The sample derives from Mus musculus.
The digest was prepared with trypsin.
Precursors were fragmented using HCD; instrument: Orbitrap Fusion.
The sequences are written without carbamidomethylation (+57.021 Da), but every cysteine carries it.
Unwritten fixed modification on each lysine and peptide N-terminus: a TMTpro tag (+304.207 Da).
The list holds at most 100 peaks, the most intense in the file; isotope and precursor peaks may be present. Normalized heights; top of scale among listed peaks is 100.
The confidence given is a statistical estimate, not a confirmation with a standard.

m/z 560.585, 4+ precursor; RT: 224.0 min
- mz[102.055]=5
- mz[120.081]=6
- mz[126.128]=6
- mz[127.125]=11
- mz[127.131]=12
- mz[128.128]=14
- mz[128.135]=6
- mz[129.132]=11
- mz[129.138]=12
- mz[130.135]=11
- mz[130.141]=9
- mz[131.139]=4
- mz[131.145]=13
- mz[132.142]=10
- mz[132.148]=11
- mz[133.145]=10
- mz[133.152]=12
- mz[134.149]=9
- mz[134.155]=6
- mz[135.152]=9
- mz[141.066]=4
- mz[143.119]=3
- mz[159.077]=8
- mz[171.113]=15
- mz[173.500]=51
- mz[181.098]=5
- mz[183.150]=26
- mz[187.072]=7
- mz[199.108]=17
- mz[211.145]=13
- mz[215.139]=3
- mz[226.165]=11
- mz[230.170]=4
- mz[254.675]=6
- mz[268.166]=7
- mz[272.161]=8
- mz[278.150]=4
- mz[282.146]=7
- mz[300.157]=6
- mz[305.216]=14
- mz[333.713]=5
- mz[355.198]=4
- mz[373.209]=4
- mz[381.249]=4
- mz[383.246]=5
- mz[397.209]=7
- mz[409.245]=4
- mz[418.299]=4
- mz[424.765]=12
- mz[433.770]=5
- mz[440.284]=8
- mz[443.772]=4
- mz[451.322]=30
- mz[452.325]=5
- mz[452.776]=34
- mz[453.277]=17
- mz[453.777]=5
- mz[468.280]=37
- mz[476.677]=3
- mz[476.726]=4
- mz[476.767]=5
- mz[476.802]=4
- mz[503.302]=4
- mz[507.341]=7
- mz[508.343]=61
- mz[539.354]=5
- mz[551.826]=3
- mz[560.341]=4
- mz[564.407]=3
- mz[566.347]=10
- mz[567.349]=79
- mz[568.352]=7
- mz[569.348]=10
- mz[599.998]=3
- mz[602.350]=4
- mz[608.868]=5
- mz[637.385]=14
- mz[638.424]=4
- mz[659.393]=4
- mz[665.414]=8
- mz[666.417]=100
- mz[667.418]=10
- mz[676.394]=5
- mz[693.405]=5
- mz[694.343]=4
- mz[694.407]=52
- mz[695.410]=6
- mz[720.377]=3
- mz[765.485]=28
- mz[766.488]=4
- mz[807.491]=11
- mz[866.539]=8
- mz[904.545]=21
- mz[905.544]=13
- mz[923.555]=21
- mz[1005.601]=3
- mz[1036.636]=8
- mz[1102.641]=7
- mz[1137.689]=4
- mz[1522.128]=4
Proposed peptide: YVVVTGITPTPLGEGK, confident
Mods: only the fixed ones; Theoretical neutral mass: 2238.3121 Da; Share of listed intensity explained: 84%; Cleavages seen: 15 of 15; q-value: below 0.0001; Source protein: C-1-tetrahydrofolate synthase, cytoplasmic (Mthfd1, Q922D8); Taxon: Mus musculus; Measured neutral mass: 2238.311 Da; Residues whose order the peaks leave open: none
Matched peaks:
- 102.06: E immonium
- 126.13: reporter ion
- 127.13: reporter ion
- 127.13: reporter ion
- 128.13: reporter ion
- 128.14: reporter ion
- 129.13: reporter ion
- 129.14: reporter ion
- 130.14: reporter ion
- 130.14: reporter ion
- 131.14: reporter ion
- 131.15: reporter ion
- 132.14: reporter ion
- 132.15: reporter ion
- 133.15: reporter ion
- 133.15: reporter ion
- 134.15: reporter ion
- 134.16: reporter ion
- 135.15: reporter ion
- 141.07: TG-H2O internal
- 143.12: GI-CO internal
- 159.08: TG internal
- 171.11: GI internal
- 181.10: TP-H2O internal
- 183.15: PL-CO internal
- 187.07: GE internal
- 199.11: TP internal
- 211.15: PL internal
- 215.14: IT internal
- 226.17: y1²⁺
- 254.68: y2²⁺
- 268.17: PLG internal
- 272.16: TGI internal
- 282.15: TPT-H2O internal
- 300.16: TPT internal
- 305.22: tag ion
- 373.21: TGIT internal
- 397.21: TPTP internal
- 409.25: PTPL internal
- 440.28: a1
- 443.77: y6-H2O²⁺
- 451.32: y1
- 452.33: y1 13C
- 452.78: y6²⁺
- 453.28: y6²⁺ 13C
- 453.78: y6²⁺ 13C2
- 468.28: b1
- 503.30: y7²⁺
- 508.34: y2
- 539.35: a2
- 551.83: y8²⁺
- 567.35: b2
- 568.35: b2 13C
- 602.35: y9²⁺
- 637.39: y3
- 638.42: a3
- 666.42: b3
- 667.42: b3 13C
- 676.39: y4-H2O
- 694.41: y4
- 695.41: y4 13C
- 765.49: b4
- 766.49: b4 13C
- 807.49: y5
- 866.54: b5
- 904.55: y6
- 905.54: y6 13C
- 923.56: b6
- 1005.60: y7
- 1036.64: b7
- 1102.64: y8
- 1137.69: b8